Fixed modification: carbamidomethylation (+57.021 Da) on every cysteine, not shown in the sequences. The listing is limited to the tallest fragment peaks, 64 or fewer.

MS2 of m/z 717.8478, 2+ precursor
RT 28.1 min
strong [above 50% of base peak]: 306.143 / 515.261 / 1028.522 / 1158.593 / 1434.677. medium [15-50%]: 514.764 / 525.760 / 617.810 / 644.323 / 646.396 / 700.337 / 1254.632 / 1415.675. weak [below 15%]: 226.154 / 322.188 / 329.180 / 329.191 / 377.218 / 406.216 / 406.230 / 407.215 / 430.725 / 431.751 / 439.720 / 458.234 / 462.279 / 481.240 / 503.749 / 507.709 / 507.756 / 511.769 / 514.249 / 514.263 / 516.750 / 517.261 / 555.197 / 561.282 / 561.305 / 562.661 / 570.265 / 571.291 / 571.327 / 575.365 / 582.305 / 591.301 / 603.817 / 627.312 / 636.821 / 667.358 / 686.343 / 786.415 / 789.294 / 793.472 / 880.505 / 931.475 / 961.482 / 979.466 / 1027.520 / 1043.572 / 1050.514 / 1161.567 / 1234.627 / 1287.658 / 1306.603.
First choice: KPVHLAFSYDEE
ID confidence: 0.99
PTMs: none | Molecular formula: C66H95N15O21 | Monoisotopic mass: 1433.6827 Da | Precursor error: -1.1 ppm | Explained intensity: 20% | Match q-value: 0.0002 | Stretches of unproven order: V3-H4
Labelled peaks: 226.154 -> b2 | 431.751 -> b8-H2O 2+ | 462.279 -> b4 | 555.197 -> y4 | 571.291 -> b10-NH3 2+ | 575.365 -> b5 | 644.323 -> b11 2+ | 646.396 -> b6 | 789.294 -> y6 | 793.472 -> b7 | 880.505 -> b8 | 1043.572 -> b9 | 1158.593 -> b10 | 1287.658 -> b11 | 1306.603 -> y11

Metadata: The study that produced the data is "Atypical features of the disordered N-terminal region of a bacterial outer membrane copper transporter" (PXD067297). The sample originates from Caulobacter vibrioides NA1000. Recorded for this sample: strain: NA1000; medium: PYE. Enzyme: trypsin. The experiment used timsTOF Pro as its mass spectrometer.